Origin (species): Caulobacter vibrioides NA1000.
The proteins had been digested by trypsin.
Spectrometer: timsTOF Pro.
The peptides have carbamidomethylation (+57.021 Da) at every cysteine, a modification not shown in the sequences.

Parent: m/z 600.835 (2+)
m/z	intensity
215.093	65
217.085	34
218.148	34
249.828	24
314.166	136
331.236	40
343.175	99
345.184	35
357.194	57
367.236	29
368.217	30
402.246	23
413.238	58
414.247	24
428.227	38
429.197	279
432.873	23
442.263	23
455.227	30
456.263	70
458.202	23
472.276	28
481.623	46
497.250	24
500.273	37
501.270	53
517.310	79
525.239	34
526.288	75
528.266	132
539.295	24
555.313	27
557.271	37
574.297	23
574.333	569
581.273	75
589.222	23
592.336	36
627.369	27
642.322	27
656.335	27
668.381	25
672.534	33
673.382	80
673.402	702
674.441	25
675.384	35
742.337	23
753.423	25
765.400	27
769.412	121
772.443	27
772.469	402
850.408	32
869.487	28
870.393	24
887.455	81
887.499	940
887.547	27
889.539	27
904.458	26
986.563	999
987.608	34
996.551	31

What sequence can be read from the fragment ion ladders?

At charge 2+, a precursor m/z of 600.835 gives a neutral mass of 1199.655 Da.

y ladder as read from the C-terminus, with water plus a proton (19.018) as the base:
y2 218.148: +199.130 = perhaps A + K (order unknown)
y3 331.236: +113.088 = L/I
y4 517.310: +186.074 = W
y5 574.333: +57.023 = G
y6 673.402: +99.069 = V
y7 772.469: +99.067 = V
y8 887.499: +115.030 = D
y9 986.563: +99.064 = V
Subtract the last y ion from the whole peptide (MH+): 214.10 = perhaps D + V (order unknown)

The b ions, taken from the N-terminus, build up from a proton (1.007):
b? 429.197: +428.190 = a gap, left open
b? 528.266: +99.069 = V

Sequence with mass gaps: [214.10]VDVVGWL[199.130]. Each L may be isoleucine.

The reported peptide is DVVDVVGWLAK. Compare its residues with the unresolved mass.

The gap of 214.10 is DV, calculated 214.095.
The gap of 199.130 is AK, calculated 199.132.
Total: 1199.655 Da calculated, 1199.655 Da from the precursor.

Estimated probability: 99%
Fragment matches: y2 218.148 | y3 331.236 | VGW internal 343.175 | GWL internal 357.194 | VVDV internal 413.238 | GWLA internal 428.227 | b4 429.197 | VGWL internal 456.263 | a5 500.273 | y4 517.310 | b5 528.266 | y5 574.333 | y6 673.402 | y7 772.469 | y8-H2O 869.487 | y8 887.499 | y9 986.563